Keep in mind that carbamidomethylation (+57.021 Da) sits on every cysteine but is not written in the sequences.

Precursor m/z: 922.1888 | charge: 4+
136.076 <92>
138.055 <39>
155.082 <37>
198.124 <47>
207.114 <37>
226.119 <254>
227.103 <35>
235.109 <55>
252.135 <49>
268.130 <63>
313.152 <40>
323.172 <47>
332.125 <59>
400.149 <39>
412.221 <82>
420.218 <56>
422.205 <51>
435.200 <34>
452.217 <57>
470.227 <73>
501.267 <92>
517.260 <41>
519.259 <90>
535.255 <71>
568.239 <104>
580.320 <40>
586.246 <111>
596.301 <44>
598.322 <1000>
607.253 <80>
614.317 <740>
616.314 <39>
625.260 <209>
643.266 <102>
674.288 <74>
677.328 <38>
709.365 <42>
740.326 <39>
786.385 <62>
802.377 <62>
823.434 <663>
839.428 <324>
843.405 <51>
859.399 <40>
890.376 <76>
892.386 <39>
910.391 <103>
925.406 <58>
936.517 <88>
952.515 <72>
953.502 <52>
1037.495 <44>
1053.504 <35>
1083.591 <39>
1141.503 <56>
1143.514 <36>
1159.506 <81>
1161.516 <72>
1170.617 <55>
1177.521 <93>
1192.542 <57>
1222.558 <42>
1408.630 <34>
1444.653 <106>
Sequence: TGDSGPAGPP[+15.9949]GPP[+15.9949]GPP[+15.9949]GPPGPPSGGYDFSFLPQPPQEK
Assignment confidence: 25%
Not ruled out: TGDSGPAGPP[+15.9949]GPP[+15.9949]GPPGPP[+15.9949]GPPSGGYDFSFLPQPPQEK (10%)
The fragments leave the site open.
Neutral mass: 3684.726 Da
Fragment ions (best match): 136.076 (imm Y) | 155.082 (internal GP) | 198.124 (internal PQ-CO) | 207.114 (internal FS-CO) | 226.119 (internal PQ) | 235.109 (internal FS) | 252.135 (internal GPP) | 268.130 (internal GPP[+15.9949]) | 313.152 (internal SGPA) | 323.172 (internal PQP) | 400.149 (b(5)-H2O) | 412.221 (y(7)^2) | 422.205 (internal P[+15.9949]GPPG) | 452.217 (internal PPQE) | 501.267 (y(4)) | 519.259 (internal PP[+15.9949]GPPG) | 535.255 (internal PP[+15.9949]GPP[+15.9949]G) | 568.239 (b(7)-H2O) | 580.320 (y(5)-H2O) | 586.246 (b(7)) | 598.322 (y(5)) | 625.260 (b(8)-H2O) | 643.266 (b(8)) | 677.328 (internal PQPPQE) | 709.365 (y(6)-NH3) | 740.326 (b(9)) | 823.434 (y(7)) | 892.386 (b(11)-H2O) | 910.391 (b(11)) | 936.517 (y(8)) | 1083.591 (y(9)) | 1159.506 (b(14)-H2O) | 1170.617 (y(10)) | 1177.521 (b(14)) | 1444.653 (b(17))

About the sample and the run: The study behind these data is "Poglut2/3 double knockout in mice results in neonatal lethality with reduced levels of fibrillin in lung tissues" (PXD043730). The biological source of the sample is Mus musculus. For digestion, trypsin was used. Which instrument and fragmentation? Q Exactive and HCD.